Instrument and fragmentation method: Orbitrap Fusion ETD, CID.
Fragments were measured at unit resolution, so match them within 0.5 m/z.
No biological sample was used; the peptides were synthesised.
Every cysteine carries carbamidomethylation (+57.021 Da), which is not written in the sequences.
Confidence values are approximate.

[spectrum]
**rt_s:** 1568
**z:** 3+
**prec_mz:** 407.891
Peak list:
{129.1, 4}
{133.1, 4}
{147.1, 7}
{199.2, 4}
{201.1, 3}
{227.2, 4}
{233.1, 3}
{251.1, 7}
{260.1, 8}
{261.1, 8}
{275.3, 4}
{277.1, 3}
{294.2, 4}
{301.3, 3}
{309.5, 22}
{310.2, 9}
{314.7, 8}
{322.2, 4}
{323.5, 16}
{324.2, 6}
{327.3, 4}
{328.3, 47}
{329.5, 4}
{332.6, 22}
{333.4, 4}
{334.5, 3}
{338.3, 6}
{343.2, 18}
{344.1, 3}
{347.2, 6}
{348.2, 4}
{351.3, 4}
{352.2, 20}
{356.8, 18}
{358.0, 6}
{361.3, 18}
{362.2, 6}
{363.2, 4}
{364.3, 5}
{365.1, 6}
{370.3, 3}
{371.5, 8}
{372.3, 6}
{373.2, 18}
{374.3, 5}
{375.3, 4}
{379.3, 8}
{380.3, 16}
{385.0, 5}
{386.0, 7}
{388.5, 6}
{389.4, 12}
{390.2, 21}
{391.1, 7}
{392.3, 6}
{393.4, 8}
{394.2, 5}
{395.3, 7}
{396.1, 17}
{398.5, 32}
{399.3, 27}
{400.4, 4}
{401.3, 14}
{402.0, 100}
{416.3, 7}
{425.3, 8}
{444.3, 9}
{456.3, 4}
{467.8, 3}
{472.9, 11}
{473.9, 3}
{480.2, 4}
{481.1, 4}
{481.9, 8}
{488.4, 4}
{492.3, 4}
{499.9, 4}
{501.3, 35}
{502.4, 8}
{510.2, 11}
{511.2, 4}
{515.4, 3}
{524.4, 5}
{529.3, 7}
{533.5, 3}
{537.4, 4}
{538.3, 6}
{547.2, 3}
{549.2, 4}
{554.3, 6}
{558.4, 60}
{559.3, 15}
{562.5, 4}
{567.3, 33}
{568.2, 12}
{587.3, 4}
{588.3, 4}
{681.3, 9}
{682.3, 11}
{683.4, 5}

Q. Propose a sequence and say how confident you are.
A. SGHLDGPGGAILK (0.99)

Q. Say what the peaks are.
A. 328.3: y(7)++; 332.6: b(7)++; 352.2: b(8)-H2O++; 356.8: y(8)++; 361.3: b(8)++; 373.2: y(3); 374.3: y(3) isotope; 390.2: b(9)++; 395.3: b(4); 402.0: precursor-H2O+++; 444.3: y(4); 472.9: b(11)-H2O++; 501.3: y(5); 502.4: y(5) isotope; 510.2: b(5); 511.2: b(5) isotope; 558.4: y(6); 559.3: y(6) isotope; 567.3: b(6); 568.2: b(6) isotope

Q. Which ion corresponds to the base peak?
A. Assignment for m/z 402.0: precursor-H2O+++, i.e. the whole peptide after loss of water.